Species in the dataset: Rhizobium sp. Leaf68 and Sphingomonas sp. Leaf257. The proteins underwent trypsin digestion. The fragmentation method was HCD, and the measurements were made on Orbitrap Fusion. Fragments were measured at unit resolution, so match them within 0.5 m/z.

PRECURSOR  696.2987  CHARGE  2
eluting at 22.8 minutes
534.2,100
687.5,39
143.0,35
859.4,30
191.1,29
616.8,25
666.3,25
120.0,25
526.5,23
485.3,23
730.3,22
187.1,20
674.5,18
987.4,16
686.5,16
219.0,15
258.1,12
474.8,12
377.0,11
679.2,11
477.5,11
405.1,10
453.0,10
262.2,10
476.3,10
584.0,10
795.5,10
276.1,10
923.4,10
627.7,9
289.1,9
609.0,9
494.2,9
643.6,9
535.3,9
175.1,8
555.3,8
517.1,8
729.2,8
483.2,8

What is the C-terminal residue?
It is arginine (R).

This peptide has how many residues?
Residues: 12.

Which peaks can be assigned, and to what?
175.1: y1 +R; 262.2: y2 +S; 526.5: y4 +TY; 730.3: y6 +GM(ox); 859.4: y7 +E; 987.4: y8 +Q; 494.2: y8^2+; 219.0: b2 +FA; 276.1: b3 +G; 405.1: b4 +E; 258.1: b3-H2O; 191.1: a2; 377.0: a4; 687.5: parent-H2O^2+

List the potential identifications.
{"FAGEQEGM(ox)TYSR": 0.99}

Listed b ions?
b2, b3 and b4.

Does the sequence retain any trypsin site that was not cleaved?
Zero.